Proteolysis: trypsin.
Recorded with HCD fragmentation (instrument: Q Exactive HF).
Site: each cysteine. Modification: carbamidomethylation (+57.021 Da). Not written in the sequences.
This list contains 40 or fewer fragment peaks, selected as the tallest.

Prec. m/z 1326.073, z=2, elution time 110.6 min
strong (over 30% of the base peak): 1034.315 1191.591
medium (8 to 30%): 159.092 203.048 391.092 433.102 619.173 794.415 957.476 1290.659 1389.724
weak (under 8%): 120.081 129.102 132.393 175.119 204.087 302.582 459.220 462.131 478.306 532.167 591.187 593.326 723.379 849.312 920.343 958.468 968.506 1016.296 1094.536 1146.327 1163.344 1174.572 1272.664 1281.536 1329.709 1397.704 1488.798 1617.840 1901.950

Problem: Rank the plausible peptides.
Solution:
* (ac)-CDDWDDNAEVVVPHYATQAFTR: confident, 99%

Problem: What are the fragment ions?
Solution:
120.081 immonium F
159.092 immonium W
175.119 y(1)
203.048 b(1)
433.102 b(3)
532.167 internal DDWD
723.379 y(6)
794.415 y(7)
957.476 y(8)
1016.296 b(8)-H2O
1034.315 b(8)
1094.536 y(9)
1146.327 b(9)-NH3
1174.572 y(10)-NH3
1191.591 y(10)
1290.659 y(11)
1389.724 y(12)
1488.798 y(13)
1617.840 y(14)

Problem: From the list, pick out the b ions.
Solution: b1, b3 and b8.

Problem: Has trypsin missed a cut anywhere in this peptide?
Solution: Zero.

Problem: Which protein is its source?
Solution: RNA helicase (GEV33_013566, A0A8J6H8I4), residues 2 to 23.

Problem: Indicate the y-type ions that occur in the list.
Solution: y1, y6, y7, y8, y9, y10, y11, y12, y13 and y14.